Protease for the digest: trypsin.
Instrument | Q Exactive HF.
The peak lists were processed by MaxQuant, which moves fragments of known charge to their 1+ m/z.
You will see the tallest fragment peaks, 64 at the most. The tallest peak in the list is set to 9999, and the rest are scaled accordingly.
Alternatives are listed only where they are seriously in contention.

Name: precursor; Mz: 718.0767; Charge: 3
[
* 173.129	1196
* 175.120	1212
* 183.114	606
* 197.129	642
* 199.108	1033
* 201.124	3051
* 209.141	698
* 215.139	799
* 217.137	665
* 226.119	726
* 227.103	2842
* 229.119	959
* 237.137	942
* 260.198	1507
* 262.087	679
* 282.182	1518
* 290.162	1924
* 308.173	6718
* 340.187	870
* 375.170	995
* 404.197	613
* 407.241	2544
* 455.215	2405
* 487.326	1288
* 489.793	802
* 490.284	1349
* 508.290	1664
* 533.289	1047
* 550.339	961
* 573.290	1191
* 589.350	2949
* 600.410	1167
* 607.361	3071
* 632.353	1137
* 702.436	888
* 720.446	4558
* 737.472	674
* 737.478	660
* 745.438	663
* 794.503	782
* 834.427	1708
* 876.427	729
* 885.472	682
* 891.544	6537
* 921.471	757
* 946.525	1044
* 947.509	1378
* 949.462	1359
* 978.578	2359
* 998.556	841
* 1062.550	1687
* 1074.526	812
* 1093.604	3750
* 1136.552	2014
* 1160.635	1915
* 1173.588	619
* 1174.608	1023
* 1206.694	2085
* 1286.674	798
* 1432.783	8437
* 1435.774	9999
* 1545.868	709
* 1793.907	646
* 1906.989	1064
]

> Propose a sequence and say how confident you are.
1. GLHVTVIPEIDSPGHLGAVLK (99%)

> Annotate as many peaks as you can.
y14+ 1432.783
b3+ 308.173
y9+ 891.544
b7+ 720.446
y11+ 1093.604
b6+ 607.361
internal VT 201.124
b6-H2O+ 589.350
internal PE 227.103
b4+ 407.241
internal PEID 455.215
y10+ 978.578
y12+ 1206.694
b3-H2O+ 290.162
b5+ 508.290
y2+ 260.198
b5-H2O+ 490.284
y5+ 487.326
internal VT-CO 173.129
y6+ 600.410
internal PE-CO 199.108
internal ID 229.119
internal HV 237.137
b7-H2O+ 702.436
internal IPE 340.187
y10++ 489.793
y15+ 1545.868
internal HV-CO 209.141
y7+ 737.472
internal VT-H2O 183.114

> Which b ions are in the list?
b3, b4, b5, b6 and b7.

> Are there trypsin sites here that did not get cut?
Zero.

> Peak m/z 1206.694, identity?
m/z 1206.694 is y12+: the last 12 residues (IDSPGHLGAVLK), charge 1+.